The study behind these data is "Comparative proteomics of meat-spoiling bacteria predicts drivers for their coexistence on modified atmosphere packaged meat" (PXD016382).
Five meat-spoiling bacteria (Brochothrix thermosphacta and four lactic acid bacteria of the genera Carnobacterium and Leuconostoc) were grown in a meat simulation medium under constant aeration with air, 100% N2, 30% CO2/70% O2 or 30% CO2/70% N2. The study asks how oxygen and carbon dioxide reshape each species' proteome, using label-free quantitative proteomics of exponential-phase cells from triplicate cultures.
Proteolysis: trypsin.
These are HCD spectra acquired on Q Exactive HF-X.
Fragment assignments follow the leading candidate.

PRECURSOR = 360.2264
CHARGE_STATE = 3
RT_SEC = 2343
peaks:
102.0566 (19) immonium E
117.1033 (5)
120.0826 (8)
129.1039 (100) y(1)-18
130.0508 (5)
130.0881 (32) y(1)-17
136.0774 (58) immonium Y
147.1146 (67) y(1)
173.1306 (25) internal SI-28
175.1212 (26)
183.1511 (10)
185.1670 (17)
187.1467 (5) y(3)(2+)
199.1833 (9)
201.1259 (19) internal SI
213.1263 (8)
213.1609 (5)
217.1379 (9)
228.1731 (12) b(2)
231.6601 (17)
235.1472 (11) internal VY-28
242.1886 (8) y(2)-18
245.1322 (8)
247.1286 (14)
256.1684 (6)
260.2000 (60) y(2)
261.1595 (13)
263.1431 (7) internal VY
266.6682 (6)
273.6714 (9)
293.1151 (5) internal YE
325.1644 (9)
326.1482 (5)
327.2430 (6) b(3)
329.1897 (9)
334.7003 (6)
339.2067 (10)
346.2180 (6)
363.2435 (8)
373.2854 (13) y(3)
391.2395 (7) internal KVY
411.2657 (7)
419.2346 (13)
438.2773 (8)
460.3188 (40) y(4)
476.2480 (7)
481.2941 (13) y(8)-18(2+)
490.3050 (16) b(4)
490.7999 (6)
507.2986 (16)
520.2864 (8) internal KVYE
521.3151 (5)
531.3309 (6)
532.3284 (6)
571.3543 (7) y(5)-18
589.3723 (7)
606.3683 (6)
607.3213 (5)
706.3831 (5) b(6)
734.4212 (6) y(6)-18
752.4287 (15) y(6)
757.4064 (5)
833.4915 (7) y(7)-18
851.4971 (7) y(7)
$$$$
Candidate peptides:
  VKVYESIIK [high, 99%]
Mods: none
Chemical formula: C51H87N11O14
Precursor error: +12.9 ppm
Intensity explained: 64%
Cleavages seen: 7 of 8
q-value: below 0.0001
Stretches of unproven order: V1-K2